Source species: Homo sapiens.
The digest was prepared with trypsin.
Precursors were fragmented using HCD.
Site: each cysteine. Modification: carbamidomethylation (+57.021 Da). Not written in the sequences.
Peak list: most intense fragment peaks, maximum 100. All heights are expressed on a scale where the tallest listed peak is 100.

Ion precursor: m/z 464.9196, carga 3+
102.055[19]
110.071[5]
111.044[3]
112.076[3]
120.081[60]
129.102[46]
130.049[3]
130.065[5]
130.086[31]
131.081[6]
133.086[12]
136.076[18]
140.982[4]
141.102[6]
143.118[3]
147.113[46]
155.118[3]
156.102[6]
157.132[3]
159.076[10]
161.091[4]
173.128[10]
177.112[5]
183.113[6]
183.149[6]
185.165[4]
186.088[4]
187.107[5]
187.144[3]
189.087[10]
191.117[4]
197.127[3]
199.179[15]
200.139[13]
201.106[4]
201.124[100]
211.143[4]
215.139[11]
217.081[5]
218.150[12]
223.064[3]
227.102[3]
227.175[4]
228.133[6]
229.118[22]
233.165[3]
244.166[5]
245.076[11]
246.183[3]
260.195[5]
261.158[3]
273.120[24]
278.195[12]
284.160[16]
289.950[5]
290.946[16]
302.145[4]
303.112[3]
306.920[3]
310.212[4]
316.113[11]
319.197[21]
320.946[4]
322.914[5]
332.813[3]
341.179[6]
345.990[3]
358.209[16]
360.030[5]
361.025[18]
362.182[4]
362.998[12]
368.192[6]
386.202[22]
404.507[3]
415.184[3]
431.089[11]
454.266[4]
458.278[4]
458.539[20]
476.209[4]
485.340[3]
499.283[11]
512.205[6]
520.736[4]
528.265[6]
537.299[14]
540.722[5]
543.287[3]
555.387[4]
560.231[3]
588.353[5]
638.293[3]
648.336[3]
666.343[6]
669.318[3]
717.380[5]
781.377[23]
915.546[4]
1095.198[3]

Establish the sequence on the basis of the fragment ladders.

In neutral form, the 3+ precursor at m/z 464.9196 has a mass of 1391.737 Da.

y ions, from the C-terminus, starting at water plus a proton (19.018):
y1 147.113: +128.095 = K
y2 218.150: +71.037 = A
y3 319.197: +101.047 = T
y5 537.299: +218.102 = a gap (could be A + F, in either order)
y6 666.343: +129.044 = E
y7 781.377: +115.034 = D
Taking the last y ion from MH+ leaves 611.37 = unidentified residues

Reading from the N-terminal end, the b series starts at a proton (1.007):
b2 159.076: +158.069 = a gap (could be A + S, or G + T, in either order)
b3 273.120: +114.044 = N
b4 386.202: +113.082 = L/I
b5 499.283: +113.081 = L/I

Between the cleavages of b 499.283 and y 781.377, by the precursor mass: 113.09 = L/I

Combined: [gap 158.069]NLLLDE[gap 218.102]TAK. These steps give only the mass of each gap. I and L are not distinguished.

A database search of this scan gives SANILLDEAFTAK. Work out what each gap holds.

SA accounts for the 158.069 gap (calc. 158.069).
AF accounts for the 218.102 gap (calc. 218.106).
Total: 1391.730 Da calculated, 1391.737 Da from the precursor.

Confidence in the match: 0.99
Peak identities:
ion	m/z
imm. E	102.06
imm. F	120.08
y(1)-H2O	129.10
y(1)-NH3	130.09
a(2)	131.08
y(1)	147.11
b(2)	159.08
internal AN	186.09
internal IL-CO	199.18
y(2)-H2O	200.14
y(2)-NH3	201.12
internal DE-CO	217.08
y(2)	218.15
internal IL	227.18
internal NI	228.13
internal LD	229.12
internal DE	245.08
b(3)	273.12
internal DEA	316.11
y(3)	319.20
a(4)	358.21
b(4)-H2O	368.19
b(4)	386.20
b(5)	499.28
y(5)	537.30
y(6)-H2O	648.34
y(6)	666.34
y(7)	781.38